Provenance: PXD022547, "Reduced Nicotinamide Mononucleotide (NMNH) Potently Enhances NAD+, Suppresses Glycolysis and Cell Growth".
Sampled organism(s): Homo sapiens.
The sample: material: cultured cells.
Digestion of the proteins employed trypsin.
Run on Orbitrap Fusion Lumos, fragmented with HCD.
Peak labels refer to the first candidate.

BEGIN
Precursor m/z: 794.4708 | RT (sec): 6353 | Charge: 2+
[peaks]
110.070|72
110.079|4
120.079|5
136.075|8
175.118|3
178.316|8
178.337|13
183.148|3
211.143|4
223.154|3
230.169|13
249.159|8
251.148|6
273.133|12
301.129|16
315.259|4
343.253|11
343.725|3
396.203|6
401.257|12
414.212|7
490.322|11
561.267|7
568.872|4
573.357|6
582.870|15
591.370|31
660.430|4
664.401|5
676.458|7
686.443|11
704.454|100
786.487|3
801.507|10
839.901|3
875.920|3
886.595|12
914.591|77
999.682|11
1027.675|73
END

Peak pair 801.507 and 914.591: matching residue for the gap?
A residue mass of 113.084, that of leucine or isoleucine (L/I), matches the observed gap of 113.084.

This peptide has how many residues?
Peptide length = 11 residues.

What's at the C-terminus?
E = glutamate.

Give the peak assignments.
561.267	y4
343.253	b1
490.322	b2
591.370	b3
704.454	b4
801.507	b5
914.591	b6
1027.675	b7
582.870	b8(2+)
664.401	b9(2+)
573.357	b3-H2O
686.443	b4-H2O
315.259	a1
676.458	a4
886.595	a6
999.682	a7
183.148	LP-CO internal
211.143	LP internal
223.154	LH-CO internal
251.148	LH internal
273.133	HY-CO internal
301.129	HY internal
414.212	LHY internal
110.070	immonium H
120.079	immonium F
136.075	immonium Y
230.169	tag ion

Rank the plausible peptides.
1) [+229.1629]-LFTLPLLHYLE [99%]